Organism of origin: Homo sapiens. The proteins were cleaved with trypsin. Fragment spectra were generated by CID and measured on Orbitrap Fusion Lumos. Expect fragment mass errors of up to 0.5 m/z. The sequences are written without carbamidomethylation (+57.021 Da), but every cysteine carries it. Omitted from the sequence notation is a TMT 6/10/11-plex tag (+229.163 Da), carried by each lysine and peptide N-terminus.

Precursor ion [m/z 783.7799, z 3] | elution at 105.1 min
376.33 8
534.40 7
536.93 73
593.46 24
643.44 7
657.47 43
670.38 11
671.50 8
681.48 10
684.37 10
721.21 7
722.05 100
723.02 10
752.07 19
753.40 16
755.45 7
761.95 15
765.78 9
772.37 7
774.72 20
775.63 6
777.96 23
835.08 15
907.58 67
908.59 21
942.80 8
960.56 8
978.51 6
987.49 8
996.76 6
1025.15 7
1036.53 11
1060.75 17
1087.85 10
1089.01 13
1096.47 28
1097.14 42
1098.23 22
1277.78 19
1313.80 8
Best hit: AELGKDLQEPEFSAK
Confidence: 0.99
PTMs: only the fixed ones | Formula: C97[13C]12H176N21[15N]3O32 | Matched intensity: 58% | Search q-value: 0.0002 | Organism: Homo sapiens | Stretches of unproven order: L3-D6, P10-E11, S13-A14
Ion assignments:
376.33 8 y_1
534.40 7 y_3
536.93 73 b_6++
593.46 24 b_7++
643.44 7 unknown
657.47 43 b_8++
670.38 11 unknown
671.50 8 unknown
681.48 10 y_4
684.37 10 unknown
721.21 7 unknown
722.05 100 b_9++
723.02 10 unknown
752.07 19 unknown
753.40 16 unknown
755.45 7 unknown
761.95 15 unknown
765.78 9 unknown
772.37 7 unknown
774.72 20 unknown
775.63 6 unknown
777.96 23 precursor-H2O+++
835.08 15 b_11++
907.58 67 y_6
908.59 21 unknown
942.80 8 unknown
960.56 8 y_13++
978.51 6 b_14-H2O++
987.49 8 b_14++
996.76 6 unknown
1025.15 7 y_14++
1036.53 11 y_7
1060.75 17 unknown
1087.85 10 unknown
1089.01 13 unknown
1096.47 28 unknown
1097.14 42 unknown
1098.23 22 unknown
1277.78 19 y_9
1313.80 8 b_8